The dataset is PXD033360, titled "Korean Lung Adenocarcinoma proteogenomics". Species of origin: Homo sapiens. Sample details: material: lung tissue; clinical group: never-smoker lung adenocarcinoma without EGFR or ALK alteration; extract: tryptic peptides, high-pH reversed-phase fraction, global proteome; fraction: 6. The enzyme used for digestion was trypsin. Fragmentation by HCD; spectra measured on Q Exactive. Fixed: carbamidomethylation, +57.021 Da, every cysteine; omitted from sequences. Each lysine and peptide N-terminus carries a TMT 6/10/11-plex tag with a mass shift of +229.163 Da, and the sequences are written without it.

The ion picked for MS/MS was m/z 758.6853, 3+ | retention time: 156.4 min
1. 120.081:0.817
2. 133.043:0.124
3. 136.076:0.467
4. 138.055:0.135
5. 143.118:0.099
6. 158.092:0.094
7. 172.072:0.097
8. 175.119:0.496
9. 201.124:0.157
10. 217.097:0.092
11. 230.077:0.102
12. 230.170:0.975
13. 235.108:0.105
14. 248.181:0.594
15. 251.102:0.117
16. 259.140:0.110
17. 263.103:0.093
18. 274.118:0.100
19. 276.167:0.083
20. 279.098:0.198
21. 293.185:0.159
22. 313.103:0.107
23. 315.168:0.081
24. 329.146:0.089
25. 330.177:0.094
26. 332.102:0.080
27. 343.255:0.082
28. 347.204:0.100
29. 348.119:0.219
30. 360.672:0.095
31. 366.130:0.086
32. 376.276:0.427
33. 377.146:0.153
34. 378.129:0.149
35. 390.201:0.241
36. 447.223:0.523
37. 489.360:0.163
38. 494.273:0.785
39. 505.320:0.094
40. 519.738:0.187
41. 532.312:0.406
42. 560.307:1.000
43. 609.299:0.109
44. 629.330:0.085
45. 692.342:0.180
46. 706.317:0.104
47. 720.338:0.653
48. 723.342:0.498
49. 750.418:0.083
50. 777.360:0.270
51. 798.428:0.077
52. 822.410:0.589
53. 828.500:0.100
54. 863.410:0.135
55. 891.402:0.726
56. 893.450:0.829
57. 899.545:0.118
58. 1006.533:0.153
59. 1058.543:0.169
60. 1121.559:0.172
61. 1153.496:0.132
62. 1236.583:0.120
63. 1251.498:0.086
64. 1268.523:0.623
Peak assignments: y1 +R (175.119), y2 +T (276.167), y3 +A (347.204), y4 +F (494.273), y5 +D (609.299), y6 +N (723.342), y7 +V (822.410), y8 +A (893.450), y9 +I (1006.533), y10 +D (1121.559), y11 +D (1236.583), b1 +C (390.201), b2 +G (447.223), b3 +L (560.307), b4 +C (720.338), b5 +G (777.360), b6 +N (891.402), b8 +FD (1153.496), b9 +D (1268.523), y1-NH3 (158.092), y2-NH3 (259.140), y3-NH3 (330.177), y6-NH3 (706.317), b9-NH3 (1251.498), a3 (532.312), a4 (692.342), a6 (863.410), GN internal (172.072), ND internal (230.077), FD-CO internal (235.108), FD internal (263.103), VND internal (329.146), CGN internal (332.102), NFD internal (377.146), FDD internal (378.129), Imm-F (120.081), Imm-C(cam) (133.043), tag ion (230.170)
Candidates, best first:
1. CGLCGNFDDIAVNDFATR, probability 0.99
Chemical formula: C93[13C]4H149N26[15N]O32S2; Error: -3.0 ppm; Protein match: Mucin-5AC (MUC5AC, P98088); Location: 1033-1050; Species: Homo sapiens; Measured neutral mass: 2273.034 Da; Cleavage: one end was not made by the enzyme; Residues whose order the peaks leave open: none